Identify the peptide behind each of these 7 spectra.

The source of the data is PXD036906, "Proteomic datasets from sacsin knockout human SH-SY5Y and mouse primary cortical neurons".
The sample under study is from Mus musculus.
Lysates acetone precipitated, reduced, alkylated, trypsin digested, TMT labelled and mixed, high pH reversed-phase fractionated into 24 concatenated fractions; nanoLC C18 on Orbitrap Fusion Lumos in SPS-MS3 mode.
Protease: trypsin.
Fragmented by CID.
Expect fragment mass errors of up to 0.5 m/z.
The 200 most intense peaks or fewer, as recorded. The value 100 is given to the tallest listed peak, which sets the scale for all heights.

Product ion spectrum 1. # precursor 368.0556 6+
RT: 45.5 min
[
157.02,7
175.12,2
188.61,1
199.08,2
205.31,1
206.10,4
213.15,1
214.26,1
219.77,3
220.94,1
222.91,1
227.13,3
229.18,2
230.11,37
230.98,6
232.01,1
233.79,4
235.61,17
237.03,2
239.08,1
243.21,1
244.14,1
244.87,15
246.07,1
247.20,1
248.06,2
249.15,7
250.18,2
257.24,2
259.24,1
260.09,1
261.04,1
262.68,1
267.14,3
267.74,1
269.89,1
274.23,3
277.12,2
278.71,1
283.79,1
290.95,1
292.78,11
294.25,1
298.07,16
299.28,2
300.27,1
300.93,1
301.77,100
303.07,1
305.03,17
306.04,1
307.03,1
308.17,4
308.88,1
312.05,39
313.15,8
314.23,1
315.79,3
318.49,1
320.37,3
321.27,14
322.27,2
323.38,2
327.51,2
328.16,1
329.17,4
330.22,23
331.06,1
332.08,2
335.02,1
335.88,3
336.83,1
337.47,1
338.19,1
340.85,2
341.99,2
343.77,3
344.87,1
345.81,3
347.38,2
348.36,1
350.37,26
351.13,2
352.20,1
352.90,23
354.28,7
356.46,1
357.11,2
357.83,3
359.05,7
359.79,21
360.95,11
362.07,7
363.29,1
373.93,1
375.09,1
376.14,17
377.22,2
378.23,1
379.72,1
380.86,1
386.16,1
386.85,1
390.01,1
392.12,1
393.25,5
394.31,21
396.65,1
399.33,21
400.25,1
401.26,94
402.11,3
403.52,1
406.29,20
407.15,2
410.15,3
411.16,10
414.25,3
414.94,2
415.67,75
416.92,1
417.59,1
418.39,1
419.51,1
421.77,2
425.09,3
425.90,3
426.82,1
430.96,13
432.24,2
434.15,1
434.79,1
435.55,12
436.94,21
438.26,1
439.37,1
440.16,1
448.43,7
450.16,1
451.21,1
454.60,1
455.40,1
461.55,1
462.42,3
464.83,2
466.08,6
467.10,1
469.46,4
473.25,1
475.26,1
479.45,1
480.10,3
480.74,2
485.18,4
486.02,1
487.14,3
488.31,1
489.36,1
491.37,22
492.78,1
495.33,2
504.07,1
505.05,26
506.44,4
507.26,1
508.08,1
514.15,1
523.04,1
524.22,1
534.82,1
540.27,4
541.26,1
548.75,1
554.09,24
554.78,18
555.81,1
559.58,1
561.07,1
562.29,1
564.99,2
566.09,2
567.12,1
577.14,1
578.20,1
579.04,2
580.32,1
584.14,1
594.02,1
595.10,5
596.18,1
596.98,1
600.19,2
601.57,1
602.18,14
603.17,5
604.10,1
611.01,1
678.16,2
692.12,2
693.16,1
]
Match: [+229.1629]-VHEHYLVHK[+229.1629]PEK[+229.1629] (95%)
Protein's organism: Mus musculus
Stretches of unproven order: P10-E11
Peak assignments:
b3++: 298.07
y3++: 301.77
b1: 329.17
y1: 376.14
y1 isotope: 377.22
y6+++: 399.33
b8+++: 415.67
y7+++: 436.94
b2: 466.08
b2 isotope: 467.10
y8+++: 491.37
y2 or b6++: 505.05
b7++: 554.09
b3: 595.10
b3 isotope: 596.18
y3: 602.18
y3 isotope: 603.17

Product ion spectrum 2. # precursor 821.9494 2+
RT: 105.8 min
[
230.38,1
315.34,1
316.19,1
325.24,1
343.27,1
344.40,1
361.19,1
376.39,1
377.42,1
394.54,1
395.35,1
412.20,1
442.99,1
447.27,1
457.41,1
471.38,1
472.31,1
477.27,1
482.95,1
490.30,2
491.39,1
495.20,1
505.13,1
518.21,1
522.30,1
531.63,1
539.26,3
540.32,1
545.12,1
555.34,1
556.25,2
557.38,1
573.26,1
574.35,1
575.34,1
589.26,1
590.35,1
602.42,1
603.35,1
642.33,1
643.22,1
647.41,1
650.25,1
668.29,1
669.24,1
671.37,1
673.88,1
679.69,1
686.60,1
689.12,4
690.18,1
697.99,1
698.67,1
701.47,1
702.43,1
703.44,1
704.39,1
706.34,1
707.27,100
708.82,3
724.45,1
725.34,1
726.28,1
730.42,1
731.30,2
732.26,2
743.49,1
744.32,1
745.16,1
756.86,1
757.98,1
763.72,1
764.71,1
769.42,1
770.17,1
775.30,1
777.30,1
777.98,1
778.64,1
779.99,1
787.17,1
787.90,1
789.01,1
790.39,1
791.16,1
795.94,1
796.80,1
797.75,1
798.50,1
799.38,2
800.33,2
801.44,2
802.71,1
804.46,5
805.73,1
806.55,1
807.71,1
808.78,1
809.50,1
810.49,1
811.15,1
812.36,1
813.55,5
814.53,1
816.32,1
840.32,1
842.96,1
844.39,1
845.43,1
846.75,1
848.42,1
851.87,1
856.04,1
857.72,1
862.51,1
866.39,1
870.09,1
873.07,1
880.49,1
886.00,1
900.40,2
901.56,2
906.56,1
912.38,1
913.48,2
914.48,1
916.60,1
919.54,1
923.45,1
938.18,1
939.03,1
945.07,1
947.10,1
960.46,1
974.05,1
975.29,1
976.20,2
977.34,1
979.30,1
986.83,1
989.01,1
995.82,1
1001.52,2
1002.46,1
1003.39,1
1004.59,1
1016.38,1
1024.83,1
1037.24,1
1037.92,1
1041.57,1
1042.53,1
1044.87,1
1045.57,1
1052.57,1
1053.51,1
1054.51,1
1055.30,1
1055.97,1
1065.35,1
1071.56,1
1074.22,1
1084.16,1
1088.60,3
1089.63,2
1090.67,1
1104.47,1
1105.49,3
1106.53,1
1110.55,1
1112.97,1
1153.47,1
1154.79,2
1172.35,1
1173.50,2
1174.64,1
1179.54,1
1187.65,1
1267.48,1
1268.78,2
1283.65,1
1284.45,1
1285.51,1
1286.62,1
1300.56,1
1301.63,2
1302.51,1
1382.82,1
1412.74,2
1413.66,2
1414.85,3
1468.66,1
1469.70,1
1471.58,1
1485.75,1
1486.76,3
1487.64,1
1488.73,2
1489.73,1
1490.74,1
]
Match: [+229.1629]-LQMELMEYK[+229.1629] (90%)
Stretches of unproven order: L1-E4, M6-E7, Y8-K9
Peak assignments:
y2: 539.26
b4: 731.30
y4: 799.38

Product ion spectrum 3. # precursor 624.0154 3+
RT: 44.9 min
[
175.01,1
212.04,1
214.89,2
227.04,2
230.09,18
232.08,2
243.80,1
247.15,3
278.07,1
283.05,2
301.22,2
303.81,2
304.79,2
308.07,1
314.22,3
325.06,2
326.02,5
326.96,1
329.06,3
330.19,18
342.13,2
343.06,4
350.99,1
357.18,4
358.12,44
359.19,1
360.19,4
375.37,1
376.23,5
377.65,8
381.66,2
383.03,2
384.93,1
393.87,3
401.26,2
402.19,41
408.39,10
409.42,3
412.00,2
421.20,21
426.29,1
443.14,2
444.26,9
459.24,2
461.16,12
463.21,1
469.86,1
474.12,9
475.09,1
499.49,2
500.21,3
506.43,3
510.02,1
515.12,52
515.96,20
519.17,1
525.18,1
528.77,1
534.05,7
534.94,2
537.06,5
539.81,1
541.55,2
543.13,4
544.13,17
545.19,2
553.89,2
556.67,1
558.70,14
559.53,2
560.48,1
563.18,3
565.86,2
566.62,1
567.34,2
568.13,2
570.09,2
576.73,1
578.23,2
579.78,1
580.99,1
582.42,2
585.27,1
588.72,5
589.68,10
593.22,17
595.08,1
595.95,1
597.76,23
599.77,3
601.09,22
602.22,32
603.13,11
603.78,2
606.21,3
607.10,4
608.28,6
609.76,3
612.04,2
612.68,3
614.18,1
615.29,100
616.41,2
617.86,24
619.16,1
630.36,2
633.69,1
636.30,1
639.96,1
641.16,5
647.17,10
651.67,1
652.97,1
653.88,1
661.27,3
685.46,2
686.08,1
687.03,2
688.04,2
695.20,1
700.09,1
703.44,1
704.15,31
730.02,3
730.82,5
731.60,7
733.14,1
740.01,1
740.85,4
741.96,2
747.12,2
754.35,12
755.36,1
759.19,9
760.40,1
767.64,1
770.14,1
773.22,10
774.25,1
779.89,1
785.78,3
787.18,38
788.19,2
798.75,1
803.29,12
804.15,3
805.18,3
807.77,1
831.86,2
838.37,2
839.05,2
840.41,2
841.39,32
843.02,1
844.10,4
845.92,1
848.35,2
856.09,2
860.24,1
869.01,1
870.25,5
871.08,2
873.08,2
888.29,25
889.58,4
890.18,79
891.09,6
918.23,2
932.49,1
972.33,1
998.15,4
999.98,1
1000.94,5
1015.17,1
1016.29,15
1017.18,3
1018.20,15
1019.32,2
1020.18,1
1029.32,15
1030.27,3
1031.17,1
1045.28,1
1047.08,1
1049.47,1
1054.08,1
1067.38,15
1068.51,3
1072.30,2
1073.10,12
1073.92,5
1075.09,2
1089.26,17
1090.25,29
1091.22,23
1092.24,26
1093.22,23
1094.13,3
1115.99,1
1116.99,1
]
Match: [+229.1629]-APTAALSPEPQDSK[+229.1629] (99%)
Stretches of unproven order: A1-A5, P8-E9, P10-Q11
Peak assignments:
y1-H2O: 358.12
y1-H2O isotope: 359.19
y1: 376.23
y5++: 402.19
b7++: 421.20
y7++: 515.12
y8++: 558.70
y9++: 615.29
b11++: 647.17
b12++: 704.15
b6: 754.35
b6 isotope: 755.36
y5: 803.29
y5 isotope: 804.15
b7: 841.39

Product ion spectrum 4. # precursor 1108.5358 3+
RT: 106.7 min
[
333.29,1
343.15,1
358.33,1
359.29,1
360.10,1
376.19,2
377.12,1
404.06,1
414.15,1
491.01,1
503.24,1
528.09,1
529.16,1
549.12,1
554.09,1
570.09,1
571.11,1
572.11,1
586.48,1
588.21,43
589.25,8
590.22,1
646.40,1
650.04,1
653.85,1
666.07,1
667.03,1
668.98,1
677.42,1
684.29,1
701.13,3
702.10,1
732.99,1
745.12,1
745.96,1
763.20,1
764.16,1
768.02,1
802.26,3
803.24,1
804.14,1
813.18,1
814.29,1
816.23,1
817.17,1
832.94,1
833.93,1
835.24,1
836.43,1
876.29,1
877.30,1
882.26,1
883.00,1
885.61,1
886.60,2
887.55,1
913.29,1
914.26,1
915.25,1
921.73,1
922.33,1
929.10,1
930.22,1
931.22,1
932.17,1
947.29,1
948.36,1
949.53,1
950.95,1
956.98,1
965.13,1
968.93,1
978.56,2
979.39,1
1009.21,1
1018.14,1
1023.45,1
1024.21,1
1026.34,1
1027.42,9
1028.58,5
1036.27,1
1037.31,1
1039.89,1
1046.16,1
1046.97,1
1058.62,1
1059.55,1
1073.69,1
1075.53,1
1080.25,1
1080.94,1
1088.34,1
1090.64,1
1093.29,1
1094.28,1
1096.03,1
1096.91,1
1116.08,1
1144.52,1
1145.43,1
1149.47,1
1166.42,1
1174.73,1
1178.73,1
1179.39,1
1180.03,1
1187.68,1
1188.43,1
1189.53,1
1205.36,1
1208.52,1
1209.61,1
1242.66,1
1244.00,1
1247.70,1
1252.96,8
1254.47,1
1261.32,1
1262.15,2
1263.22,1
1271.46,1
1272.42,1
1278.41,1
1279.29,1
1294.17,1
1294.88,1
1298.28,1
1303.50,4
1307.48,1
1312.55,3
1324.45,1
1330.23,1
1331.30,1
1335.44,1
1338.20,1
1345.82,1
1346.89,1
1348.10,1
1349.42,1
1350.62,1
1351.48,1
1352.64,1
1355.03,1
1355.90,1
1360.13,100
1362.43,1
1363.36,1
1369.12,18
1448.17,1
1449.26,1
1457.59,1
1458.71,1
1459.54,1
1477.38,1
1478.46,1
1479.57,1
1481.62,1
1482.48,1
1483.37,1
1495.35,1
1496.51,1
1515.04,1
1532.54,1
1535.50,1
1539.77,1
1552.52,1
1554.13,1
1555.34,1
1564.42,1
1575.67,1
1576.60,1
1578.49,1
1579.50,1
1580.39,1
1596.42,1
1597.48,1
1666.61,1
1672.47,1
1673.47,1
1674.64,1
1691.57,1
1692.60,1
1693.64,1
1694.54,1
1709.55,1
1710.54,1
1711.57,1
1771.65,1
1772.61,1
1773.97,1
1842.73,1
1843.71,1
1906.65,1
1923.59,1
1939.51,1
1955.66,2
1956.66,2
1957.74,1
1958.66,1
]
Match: [+229.1629]-LC[+57.0215]YFTLPFGESQVAIC[+57.0215]DGSFTIPDNSR (90%)
Protein's organism: Mus musculus
Stretches of unproven order: L1-L6, P7-V13, A14-F20, P23-R27
Peak assignments:
y5: 588.21
y5 isotope: 589.25
y6: 701.13
y6 isotope: 702.10
y7: 802.26
y7 isotope: 803.24
b13++: 886.60
b6: 1027.42
b6 isotope: 1028.58
b21++: 1312.55
b22-H2O++ or b22-NH3++: 1360.13
b22++: 1369.12

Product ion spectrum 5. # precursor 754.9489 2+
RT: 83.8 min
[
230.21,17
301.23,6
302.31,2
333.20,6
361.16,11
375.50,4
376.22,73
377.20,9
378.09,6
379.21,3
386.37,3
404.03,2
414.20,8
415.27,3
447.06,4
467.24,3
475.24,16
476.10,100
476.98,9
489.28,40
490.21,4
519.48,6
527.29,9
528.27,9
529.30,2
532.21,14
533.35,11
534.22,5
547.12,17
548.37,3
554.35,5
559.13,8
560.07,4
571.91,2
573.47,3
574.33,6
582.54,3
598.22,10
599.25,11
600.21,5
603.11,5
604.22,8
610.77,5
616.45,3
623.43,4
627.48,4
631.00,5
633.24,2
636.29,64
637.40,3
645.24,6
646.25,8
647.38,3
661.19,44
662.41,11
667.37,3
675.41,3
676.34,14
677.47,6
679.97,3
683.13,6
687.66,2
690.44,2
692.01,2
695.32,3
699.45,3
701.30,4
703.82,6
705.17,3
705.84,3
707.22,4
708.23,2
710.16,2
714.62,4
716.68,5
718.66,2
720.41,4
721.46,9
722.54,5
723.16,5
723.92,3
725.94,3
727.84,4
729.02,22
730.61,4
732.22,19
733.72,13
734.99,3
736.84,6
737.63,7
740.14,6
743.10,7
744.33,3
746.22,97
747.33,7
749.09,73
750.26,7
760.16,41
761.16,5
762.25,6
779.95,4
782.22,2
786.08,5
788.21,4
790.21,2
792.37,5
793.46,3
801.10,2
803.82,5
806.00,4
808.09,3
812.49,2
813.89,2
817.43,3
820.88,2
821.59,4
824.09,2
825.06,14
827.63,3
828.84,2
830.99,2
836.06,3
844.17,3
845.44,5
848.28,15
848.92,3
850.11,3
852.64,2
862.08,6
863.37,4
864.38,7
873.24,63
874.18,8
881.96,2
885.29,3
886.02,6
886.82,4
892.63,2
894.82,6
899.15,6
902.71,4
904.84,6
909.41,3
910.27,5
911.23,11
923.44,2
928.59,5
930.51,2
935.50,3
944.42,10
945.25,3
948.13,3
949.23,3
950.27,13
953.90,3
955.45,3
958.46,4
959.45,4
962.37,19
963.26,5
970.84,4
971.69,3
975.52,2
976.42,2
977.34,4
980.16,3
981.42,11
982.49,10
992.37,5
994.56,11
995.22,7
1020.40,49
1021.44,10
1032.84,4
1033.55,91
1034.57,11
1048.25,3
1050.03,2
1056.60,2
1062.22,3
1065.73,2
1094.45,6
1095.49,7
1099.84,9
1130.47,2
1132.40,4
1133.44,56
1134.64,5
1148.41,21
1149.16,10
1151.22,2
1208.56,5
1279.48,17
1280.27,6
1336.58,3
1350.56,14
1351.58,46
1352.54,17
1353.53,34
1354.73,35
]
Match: [+229.1629]-MDANVLFLK[+229.1629] (99%)
Protein's organism: Mus musculus
Stretches of unproven order: none
Peak assignments:
b1: 361.16
y1: 376.22
y1 isotope: 377.20
b2: 476.10
b2 isotope: 476.98
y2: 489.28
y2 isotope: 490.21
b3: 547.12
y3: 636.29
y3 isotope: 637.40
b4: 661.19
a5 or y4-NH3: 732.22
parent-H2O++: 746.22
y4: 749.09
y4 isotope: 750.26
b5: 760.16
b5 isotope: 761.16
y5: 848.28
b6: 873.24
b6 isotope: 874.18
y6: 962.37
y6 isotope: 963.26
b7: 1020.40
b7 isotope: 1021.44
y7: 1033.55
y7 isotope: 1034.57
b8: 1133.44
b8 isotope: 1134.64
y8: 1148.41

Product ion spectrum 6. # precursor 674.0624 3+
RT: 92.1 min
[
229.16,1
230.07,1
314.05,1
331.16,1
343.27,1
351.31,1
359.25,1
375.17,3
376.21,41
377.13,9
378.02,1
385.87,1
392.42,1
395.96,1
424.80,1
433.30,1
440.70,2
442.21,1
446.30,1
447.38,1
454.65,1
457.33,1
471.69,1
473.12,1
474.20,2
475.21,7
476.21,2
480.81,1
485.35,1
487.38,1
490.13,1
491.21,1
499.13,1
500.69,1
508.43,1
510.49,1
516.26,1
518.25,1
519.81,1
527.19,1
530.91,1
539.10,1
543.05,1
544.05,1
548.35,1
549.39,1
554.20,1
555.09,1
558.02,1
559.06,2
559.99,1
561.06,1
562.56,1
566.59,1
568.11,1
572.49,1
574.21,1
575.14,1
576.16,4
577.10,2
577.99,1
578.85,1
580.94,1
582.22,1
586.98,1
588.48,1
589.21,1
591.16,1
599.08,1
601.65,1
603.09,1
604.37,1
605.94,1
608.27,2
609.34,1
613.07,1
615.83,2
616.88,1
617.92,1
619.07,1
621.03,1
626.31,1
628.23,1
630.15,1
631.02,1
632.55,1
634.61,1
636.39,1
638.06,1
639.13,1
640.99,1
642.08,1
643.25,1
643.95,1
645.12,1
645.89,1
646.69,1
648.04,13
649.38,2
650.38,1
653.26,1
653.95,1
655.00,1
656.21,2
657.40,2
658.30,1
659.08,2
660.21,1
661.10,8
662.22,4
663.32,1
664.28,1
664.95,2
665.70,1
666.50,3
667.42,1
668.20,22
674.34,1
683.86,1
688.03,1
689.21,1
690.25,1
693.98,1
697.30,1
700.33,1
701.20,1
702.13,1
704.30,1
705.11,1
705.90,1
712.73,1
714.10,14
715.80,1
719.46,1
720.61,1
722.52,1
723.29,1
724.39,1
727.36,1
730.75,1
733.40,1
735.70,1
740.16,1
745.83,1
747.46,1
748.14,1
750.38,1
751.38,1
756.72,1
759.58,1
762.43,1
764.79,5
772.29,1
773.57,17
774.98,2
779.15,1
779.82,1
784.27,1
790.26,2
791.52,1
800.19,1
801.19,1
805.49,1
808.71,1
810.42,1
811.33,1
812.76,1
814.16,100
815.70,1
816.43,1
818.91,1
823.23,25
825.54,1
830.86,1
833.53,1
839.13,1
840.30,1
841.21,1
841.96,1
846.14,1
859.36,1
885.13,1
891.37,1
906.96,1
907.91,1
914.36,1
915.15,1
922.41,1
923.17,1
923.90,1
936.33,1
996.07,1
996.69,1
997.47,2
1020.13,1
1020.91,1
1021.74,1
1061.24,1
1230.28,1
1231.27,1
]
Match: [+229.1629]-IYIGDDNPLTLTVK[+229.1629] (90%)
Protein's organism: Mus musculus
Stretches of unproven order: I1-T10
Peak assignments:
y1: 376.21
y1 isotope: 377.13
y2: 475.21
y2 isotope: 476.21
y3: 576.16
y3 isotope: 577.10
b10++: 666.50
parent-H2O+++: 668.20
b11-H2O++: 714.10
b12++: 773.57
b13-H2O++: 814.16
b13++: 823.23

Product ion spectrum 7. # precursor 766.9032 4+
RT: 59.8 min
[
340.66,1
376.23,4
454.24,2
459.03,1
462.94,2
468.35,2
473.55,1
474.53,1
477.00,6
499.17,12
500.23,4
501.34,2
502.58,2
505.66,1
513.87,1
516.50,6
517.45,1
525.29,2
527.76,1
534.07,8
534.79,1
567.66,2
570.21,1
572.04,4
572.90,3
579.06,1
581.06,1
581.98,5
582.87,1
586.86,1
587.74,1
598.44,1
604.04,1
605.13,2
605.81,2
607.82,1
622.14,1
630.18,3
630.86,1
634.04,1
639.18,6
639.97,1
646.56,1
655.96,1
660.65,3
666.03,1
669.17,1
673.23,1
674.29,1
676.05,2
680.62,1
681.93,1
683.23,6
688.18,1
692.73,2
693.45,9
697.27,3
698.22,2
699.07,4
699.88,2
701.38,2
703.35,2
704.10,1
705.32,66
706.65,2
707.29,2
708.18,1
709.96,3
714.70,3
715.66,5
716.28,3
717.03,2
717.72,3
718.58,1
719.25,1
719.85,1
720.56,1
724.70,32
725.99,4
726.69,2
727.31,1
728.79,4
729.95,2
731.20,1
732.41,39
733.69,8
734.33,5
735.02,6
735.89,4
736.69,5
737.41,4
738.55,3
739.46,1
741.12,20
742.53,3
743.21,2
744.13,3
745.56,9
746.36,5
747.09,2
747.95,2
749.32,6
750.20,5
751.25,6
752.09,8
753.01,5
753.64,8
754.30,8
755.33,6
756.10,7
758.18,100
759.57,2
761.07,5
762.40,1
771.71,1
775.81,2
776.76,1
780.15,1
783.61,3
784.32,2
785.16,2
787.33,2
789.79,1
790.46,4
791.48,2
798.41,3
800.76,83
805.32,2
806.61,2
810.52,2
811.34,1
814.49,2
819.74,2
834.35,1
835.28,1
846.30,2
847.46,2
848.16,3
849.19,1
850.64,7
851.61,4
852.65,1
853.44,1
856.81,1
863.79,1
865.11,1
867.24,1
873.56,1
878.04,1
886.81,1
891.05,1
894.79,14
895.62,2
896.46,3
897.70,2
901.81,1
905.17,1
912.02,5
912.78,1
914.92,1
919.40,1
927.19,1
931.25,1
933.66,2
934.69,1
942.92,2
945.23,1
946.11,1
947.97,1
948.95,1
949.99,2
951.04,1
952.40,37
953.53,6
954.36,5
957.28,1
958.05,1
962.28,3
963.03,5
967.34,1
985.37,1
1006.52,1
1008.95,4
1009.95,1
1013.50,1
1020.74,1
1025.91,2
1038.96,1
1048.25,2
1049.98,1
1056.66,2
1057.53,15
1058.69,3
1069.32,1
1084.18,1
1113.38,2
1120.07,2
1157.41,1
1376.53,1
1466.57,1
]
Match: [+229.1629]-VAVPTGPTPLDSTPPGGGPHPLTGQEEAR (90%)
Protein's organism: Mus musculus
Stretches of unproven order: V1-V3, P4-T5, P7-T8, P9-D11, S12-T13, P15-R29
Peak assignments:
b3: 499.17
b3 isotope: 500.23
b5: 697.27
b5 isotope: 698.22
y21+++: 705.32
b13++: 733.69
y15++: 752.09
b6: 754.30
y16++: 800.76
y18++: 894.79
b8: 952.40
b8 isotope: 953.53